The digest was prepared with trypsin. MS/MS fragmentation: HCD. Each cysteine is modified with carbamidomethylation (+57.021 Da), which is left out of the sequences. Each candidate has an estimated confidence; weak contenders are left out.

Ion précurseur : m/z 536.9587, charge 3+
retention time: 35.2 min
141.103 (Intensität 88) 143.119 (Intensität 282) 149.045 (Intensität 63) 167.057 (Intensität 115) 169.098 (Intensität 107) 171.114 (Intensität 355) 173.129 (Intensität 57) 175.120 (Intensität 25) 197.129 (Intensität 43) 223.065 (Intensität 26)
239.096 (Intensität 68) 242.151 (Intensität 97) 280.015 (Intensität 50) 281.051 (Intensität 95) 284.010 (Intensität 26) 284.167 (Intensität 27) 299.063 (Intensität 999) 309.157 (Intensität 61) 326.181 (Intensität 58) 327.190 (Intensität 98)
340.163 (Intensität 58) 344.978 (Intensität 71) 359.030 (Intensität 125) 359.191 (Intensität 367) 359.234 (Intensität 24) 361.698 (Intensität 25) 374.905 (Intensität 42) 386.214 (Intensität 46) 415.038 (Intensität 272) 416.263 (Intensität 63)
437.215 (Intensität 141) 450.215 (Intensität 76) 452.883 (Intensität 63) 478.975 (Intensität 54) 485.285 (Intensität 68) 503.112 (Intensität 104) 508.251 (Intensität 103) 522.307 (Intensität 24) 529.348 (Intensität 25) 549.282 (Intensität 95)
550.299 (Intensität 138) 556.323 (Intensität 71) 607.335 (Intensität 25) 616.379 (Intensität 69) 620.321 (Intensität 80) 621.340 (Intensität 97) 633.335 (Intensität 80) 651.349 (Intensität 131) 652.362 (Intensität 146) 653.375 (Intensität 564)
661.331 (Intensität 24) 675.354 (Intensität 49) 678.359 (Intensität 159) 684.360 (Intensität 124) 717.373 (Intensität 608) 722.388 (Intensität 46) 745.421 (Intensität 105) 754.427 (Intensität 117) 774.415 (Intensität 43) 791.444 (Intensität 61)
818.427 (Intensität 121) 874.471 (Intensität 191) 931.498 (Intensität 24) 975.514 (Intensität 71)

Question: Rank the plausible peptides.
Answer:
1) AVAPPNQLTPAVQM(+15.99)R: confident, 99%

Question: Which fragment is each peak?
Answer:
ion	m/z
a2	143.119
b2	171.114
y1	175.120
b3	242.151
internal PPN	309.157
y6-CH4SO^2	327.190
internal PNQ	340.163
y6^2	359.191
y3-CH4SO	386.214
internal PPNQ	437.215
y3	450.215
y4-CH4SO	485.285
a6	522.307
y4	549.282
b6	550.299
y5-CH4SO	556.323
y5	620.321
internal PPNQLT	651.349
y12-CH4SO^2	652.362
y6-CH4SO	653.375
b7-NH3	661.331
y12-H2O^2	675.354
b7	678.359
y12^2	684.360
y6	717.373
y7-CH4SO	754.427
b8-NH3	774.415
b8	791.444
y7	818.427
y8	931.498

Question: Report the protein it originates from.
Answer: Mastermind-like protein 2 (MAML2, Q8IZL2), residues 1013 to 1027.

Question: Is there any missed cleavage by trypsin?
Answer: No, none.

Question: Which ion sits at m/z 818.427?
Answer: That peak, m/z 818.427, is y7: the last 7 residues (TPAVQMR), charge 1+.